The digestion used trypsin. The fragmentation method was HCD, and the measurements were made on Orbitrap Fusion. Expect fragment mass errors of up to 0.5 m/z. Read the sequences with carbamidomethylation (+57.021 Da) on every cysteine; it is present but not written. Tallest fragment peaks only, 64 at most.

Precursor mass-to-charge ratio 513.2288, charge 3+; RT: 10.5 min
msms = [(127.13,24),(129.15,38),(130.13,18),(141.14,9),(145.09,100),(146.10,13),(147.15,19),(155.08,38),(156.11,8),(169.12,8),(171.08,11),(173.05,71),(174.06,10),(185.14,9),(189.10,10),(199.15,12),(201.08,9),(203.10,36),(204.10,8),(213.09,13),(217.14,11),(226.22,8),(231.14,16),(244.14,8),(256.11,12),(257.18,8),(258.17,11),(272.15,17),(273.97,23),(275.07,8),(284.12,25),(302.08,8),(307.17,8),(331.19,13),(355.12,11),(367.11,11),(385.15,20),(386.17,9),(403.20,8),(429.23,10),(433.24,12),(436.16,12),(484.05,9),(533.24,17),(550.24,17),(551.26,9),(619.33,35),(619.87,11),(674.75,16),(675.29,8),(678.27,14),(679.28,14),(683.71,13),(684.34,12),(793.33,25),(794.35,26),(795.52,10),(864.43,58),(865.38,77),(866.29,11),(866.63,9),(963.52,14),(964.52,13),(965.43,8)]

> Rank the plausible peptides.
ATEGDTVADKNCEK (very high, 99%)

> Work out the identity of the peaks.
mz,ion
147.15,y(1)+
436.16,y(3)+
550.24,y(4)+
678.27,y(5)+
793.33,y(6)+
864.43,y(7)+
963.52,y(8)+
173.05,b(2)+
302.08,b(3)+
129.15,y(1)-H2O+
258.17,y(2)-H2O+
155.08,b(2)-H2O+
284.12,b(3)-H2O+
145.09,a(2)+
331.19,a(4)+
533.24,y(4)-NH3+ or y(9)++

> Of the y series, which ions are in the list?
y1, y3, y4, y5, y6, y7 and y8.